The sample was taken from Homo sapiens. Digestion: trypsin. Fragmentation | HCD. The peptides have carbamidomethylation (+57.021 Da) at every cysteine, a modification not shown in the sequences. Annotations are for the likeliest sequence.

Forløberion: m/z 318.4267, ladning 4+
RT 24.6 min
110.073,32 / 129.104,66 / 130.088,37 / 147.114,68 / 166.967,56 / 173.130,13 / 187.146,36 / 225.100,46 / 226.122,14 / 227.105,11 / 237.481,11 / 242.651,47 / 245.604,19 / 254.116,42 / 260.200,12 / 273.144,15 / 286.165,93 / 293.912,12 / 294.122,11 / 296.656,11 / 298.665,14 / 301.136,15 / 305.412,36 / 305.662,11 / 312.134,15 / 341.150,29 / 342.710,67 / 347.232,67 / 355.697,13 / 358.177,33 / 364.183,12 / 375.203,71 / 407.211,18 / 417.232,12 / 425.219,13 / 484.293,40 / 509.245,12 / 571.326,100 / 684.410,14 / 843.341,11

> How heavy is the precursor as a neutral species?
1269.678 Da. Working: subtract the proton mass 1.00728 from the m/z, then multiply by 4.

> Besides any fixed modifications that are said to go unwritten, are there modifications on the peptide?
None to report.

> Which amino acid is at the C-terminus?
K, lysine.

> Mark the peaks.
y(1) 147.11; y(2) 260.20; y(3) 347.23; y(4) 484.29; y(4)(2+) 242.65; y(5) 571.33; y(5)(2+) 286.17; y(6) 684.41; y(6)(2+) 342.71; b(3) 358.18; y(1)-H2O 129.10; y(1)-NH3 130.09; b(2)-H2O 226.12; b(2)-NH3 227.11; b(3)-NH3 341.15; SH internal 225.10; SHS-H2O internal 294.12; SHS internal 312.13; LSHS internal 425.22; imm H 110.07

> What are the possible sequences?
KDNQTLSHSLK [very high]

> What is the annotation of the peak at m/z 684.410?
m/z 684.410 is y(6): the last 6 residues (LSHSLK), charge 1+.

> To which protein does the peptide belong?
Vesicle transport protein USE1 (USE1, Q9NZ43), residues 196 to 206.

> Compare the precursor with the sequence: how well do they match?
Theoretical m/z = 318.4242, thus error = +7.8 ppm.

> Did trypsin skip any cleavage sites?
1 missed, following K1.